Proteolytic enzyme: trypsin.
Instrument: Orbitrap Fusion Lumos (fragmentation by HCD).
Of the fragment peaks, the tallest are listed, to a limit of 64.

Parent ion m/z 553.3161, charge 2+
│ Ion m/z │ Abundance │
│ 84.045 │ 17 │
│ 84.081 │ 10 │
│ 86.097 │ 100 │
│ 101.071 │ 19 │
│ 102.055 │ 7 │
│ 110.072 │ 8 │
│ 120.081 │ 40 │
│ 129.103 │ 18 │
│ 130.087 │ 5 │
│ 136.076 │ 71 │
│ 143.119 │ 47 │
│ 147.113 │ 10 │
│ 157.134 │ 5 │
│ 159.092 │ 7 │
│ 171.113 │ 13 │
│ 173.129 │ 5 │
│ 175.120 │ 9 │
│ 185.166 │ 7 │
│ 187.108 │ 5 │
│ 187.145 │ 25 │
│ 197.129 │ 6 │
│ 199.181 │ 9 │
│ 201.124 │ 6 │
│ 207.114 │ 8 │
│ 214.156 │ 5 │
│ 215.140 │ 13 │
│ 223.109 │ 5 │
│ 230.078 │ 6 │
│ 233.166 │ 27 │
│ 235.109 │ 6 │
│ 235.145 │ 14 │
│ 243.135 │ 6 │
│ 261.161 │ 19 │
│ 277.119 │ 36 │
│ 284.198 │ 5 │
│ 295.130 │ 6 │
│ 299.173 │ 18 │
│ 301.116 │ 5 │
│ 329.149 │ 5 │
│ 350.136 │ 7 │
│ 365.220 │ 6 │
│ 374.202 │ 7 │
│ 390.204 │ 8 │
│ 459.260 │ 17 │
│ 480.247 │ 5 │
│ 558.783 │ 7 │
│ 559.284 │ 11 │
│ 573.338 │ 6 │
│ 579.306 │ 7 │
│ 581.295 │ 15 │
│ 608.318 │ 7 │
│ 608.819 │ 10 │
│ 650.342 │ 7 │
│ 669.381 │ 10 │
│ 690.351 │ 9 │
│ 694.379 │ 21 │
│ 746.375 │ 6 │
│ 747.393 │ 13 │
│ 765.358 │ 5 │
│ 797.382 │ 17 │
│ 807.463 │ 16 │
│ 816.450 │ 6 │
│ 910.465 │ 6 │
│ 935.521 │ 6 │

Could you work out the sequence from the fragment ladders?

Neutral precursor mass: 1104.618 Da, from m/z 553.3161 at charge 2+.

Reading the y ions from the C-terminus, with water plus a proton (19.018) as the start:
y1 147.113: +128.095 = K
y3 365.220: +218.107 = tentatively A + F, order unknown
y4 480.247: +115.027 = D
y5 581.295: +101.048 = T
y6 694.379: +113.084 = L/I
y7 807.463: +113.084 = L/I
y8 935.521: +128.058 = Q
The last y ion falls 170.10 short of MH+, which corresponds to tentatively A + V, or G + L/I, order unknown

The b series is read from the N-terminus and starts from a proton (1.007):
b2 171.113: +170.106 = tentatively A + V, or G + L/I, order unknown
b3 299.173: +128.060 = Q

Partial sequence: <170.106>QLLTD<218.107>K. Each L may be isoleucine.

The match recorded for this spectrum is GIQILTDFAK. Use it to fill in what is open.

The gap of 170.106 is GI, calculated 170.106.
The gap of 218.107 is FA, calculated 218.106.
Peptide mass: 1104.618 Da (calculated).

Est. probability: 99%
Peak labels: 84.05 Imm-Q-NH3; 84.08 Imm-K-NH3; 86.10 Imm-L/I; 101.07 Imm-Q; 120.08 Imm-F; 129.10 y1-H2O; 130.09 y1-NH3; 143.12 a2; 147.11 y1; 171.11 b2; 201.12 y2-NH3; 299.17 b3; 365.22 y3; 459.26 y8-H2O²⁺; 480.25 y4; 581.30 y5; 694.38 y6; 807.46 y7; 935.52 y8